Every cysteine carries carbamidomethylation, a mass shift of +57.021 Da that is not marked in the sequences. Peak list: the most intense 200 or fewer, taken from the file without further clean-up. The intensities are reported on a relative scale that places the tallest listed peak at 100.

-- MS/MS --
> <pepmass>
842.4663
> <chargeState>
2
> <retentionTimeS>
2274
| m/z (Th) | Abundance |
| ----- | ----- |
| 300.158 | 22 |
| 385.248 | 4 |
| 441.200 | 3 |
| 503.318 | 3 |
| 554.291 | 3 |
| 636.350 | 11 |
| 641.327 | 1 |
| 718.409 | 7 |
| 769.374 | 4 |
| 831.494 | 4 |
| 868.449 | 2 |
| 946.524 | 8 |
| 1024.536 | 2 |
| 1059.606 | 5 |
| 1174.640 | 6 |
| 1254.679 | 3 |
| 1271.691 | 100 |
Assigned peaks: y5 503.318; y7 718.409; y8 831.494; y9 946.524; y10 1059.606; y11 1174.640; y12 1271.691; y12++ 636.350; b3 300.158; y12-NH3 1254.679; internal-PDID 441.200
Ranking:
1. VAEIPDIDLSQVGVTK	0.99
Theoretical neutral mass: 1682.9091 Da
Error: +5.3 ppm
Cleavages seen: 8 of 15
Observed mass: 1682.918 Da

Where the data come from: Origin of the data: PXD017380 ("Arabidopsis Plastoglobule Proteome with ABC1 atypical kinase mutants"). Organism of origin: Arabidopsis thaliana. Digested with trypsin. Note that the instrument was Q Exactive.